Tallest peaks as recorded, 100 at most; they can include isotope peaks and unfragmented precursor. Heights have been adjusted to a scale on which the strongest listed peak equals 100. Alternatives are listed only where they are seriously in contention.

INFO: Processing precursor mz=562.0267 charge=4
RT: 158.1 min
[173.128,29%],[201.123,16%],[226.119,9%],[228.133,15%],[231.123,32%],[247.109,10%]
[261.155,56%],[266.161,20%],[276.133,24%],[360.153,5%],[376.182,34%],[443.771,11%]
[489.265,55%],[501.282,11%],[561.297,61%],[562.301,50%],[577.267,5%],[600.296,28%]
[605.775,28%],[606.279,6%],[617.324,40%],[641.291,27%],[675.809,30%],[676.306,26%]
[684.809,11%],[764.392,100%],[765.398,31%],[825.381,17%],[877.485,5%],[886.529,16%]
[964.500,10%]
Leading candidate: KHPFDIDANDGASIFQIDNK, confident, 99%
PTMs: none
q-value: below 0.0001
Source protein: ATP-binding protein (PP_3988, Q88FU4)
Protein positions: 349-368
Protein's organism: Pseudomonas putida
Observed mass: 2244.078 Da
Fragment assignments: 173.128 (int. SI-CO), 201.123 (int. SI), 261.155 (y(2)), 266.161 (b(2)), 276.133 (int. FQ), 360.153 (int. PFD), 376.182 (y(3)), 489.265 (y(4)), 577.267 (b(10)^2), 600.296 (y(5)-NH3), 605.775 (b(11)^2), 606.279 (b(11)^2 13C), 617.324 (y(5)), 641.291 (b(12)^2), 675.809 (b(13)-H2O^2), 676.306 (b(13)-H2O^2 13C), 684.809 (b(13)^2), 764.392 (y(6)), 765.398 (y(6) 13C), 877.485 (y(7)), 964.500 (y(8))

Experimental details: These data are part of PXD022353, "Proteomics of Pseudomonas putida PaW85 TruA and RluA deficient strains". The sample originates from Pseudomonas putida KT2440. Digestion protease: trypsin. Analysis was carried out on LTQ Orbitrap XL.